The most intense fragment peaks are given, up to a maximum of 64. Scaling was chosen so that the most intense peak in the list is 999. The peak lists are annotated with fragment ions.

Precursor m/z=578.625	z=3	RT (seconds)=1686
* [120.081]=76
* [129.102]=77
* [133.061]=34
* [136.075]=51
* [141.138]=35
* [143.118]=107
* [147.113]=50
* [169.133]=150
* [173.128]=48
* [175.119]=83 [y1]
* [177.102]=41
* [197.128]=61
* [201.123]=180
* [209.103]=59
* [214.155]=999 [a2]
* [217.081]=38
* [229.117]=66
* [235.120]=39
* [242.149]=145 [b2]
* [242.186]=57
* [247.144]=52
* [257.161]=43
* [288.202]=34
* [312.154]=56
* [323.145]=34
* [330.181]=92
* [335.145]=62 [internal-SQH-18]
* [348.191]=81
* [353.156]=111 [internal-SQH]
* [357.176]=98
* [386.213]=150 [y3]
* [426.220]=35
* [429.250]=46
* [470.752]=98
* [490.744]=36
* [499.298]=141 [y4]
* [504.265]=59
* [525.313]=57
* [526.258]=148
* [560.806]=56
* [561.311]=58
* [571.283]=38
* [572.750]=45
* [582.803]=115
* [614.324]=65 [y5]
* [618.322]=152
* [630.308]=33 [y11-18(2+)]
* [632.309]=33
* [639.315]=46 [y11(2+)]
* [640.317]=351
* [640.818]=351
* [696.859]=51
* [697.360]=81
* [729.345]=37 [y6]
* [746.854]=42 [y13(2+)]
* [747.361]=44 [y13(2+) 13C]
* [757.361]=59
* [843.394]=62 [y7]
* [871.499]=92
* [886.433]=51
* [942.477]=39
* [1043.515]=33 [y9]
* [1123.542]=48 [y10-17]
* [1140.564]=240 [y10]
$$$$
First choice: [+57.0215]-ALSQHPTVNDDLPNR [moderate]
Measured neutral mass: 1732.853 Da

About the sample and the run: The digestion used trypsin. The experiment used HCD for fragmentation.